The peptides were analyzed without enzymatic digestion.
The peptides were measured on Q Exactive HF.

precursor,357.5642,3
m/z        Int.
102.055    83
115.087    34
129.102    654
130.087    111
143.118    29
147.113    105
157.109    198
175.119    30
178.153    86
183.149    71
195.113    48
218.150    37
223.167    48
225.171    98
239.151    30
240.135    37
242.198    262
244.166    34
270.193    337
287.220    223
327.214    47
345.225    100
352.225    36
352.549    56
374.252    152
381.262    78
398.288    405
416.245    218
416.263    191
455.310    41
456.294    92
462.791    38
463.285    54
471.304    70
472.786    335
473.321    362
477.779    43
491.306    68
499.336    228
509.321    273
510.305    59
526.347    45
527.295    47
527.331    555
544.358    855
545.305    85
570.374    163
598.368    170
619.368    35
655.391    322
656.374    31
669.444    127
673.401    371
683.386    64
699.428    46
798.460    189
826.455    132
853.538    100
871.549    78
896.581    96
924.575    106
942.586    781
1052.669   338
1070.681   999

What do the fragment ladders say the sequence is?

Given a precursor m/z of 357.5642 and a charge of 3+, the neutral mass equals 1069.671 Da.

y fragments, read from the C-terminus, starting with one water and one proton (19.018):
y1 147.113: +128.095 = K
y2 218.150: +71.037 = A
y3 374.252: +156.102 = R
y4 473.321: +99.069 = V
y5 544.358: +71.037 = A
y6 673.401: +129.043 = E
Remainder from the last y ion to MH+: 397.28 = a stretch that the mass alone does not identify

b fragments, read from the N-terminus, starting with one proton (1.007):
b2 270.193: +269.186 = possibly L/I + R
b3 398.288: +128.095 = K
b4 527.331: +129.043 = E
b5 598.368: +71.037 = A
b7 853.538: +255.170 = possibly R + V
b8 924.575: +71.037 = A
Delta mass, final b ion to full peptide (MH+ minus water): 128.09 = K

Together the steps give <269.186>KEAVRAK, with each open stretch written as its mass.

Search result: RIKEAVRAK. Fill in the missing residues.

RI accounts for the 269.186 gap (calc. 269.185).
Whole peptide: calculated 1069.672 Da, measured 1069.671.

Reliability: secure
Fragment ions: 147.113 y1, 218.150 y2, 374.252 y3, 473.321 y4, 544.358 y5, 673.401 y6, 270.193 b2, 398.288 b3, 527.331 b4, 598.368 b5, 853.538 b7, 924.575 b8, 462.791 b8++, 129.102 y1-H2O, 130.087 y1-NH3, 455.310 y4-H2O, 456.294 y4-NH3, 655.391 y6-H2O, 656.374 y6-NH3, 381.262 b3-NH3, 509.321 b4-H2O, 510.305 b4-NH3, 242.198 a2, 499.336 a4, 570.374 a5, 896.581 a8, 1070.681 parent, 327.214 int AVR, 102.055 immonium E